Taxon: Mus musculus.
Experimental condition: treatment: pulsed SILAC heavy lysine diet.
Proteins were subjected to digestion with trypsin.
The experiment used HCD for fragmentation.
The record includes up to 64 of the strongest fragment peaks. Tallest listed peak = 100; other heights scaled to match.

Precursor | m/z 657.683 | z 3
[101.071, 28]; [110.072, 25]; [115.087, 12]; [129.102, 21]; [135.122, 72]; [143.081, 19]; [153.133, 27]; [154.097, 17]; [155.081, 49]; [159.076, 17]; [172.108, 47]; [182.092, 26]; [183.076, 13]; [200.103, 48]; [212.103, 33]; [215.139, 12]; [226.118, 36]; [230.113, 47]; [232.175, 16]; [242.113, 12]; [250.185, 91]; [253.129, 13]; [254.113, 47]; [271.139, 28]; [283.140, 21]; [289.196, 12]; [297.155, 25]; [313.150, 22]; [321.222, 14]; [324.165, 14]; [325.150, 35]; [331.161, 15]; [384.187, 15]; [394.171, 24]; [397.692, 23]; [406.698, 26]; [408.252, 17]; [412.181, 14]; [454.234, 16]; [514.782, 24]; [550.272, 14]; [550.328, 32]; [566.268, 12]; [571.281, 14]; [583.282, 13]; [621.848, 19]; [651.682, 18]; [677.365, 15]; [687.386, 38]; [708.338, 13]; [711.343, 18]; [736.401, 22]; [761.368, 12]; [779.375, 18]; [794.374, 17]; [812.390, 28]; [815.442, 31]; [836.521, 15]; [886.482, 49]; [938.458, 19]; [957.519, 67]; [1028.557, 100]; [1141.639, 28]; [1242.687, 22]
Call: QAAASATQTIAAAQHAASAPK[Label:13C(6)] [99%]
Modified residues: a heavy SILAC label on K21; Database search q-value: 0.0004; Taxon: Mus musculus; Precursor neutral mass: 1970.027 Da; Order not fixed by the main ion series: Q1-A2, A4-A6, T7-Q8
Interpreted peaks: 101.071: a1 | 110.072: H immonium | 115.087: AA-CO internal | 135.122: y1-H2O | 143.081: AA internal | 153.133: y1 | 159.076: AS internal | 172.108: a2 | 182.092: b2-H2O | 183.076: b2-NH3 | 200.103: b2 | 212.103: TQ-H2O internal | 215.139: TI internal | 230.113: TQ internal | 232.175: y2-H2O | 250.185: y2 | 253.129: b3-H2O | 254.113: b3-NH3 | 271.139: b3 | 313.150: TQT-H2O internal | 321.222: y3 | 324.165: b4-H2O | 325.150: b4-NH3 | 331.161: TQT internal | 408.252: y4 | 412.181: b5-NH3 | 514.782: y11 2+ | 550.328: y6 | 583.282: b7-H2O | 621.848: y13 2+ | 651.682: precursor-H2O 3+ | 677.365: y14-NH3 2+ | 687.386: y7 | 711.343: b8-H2O | 736.401: y15 2+ | 812.390: b9-H2O | 815.442: y8 | 886.482: y9 | 957.519: y10 | 1028.557: y11 | 1141.639: y12 | 1242.687: y13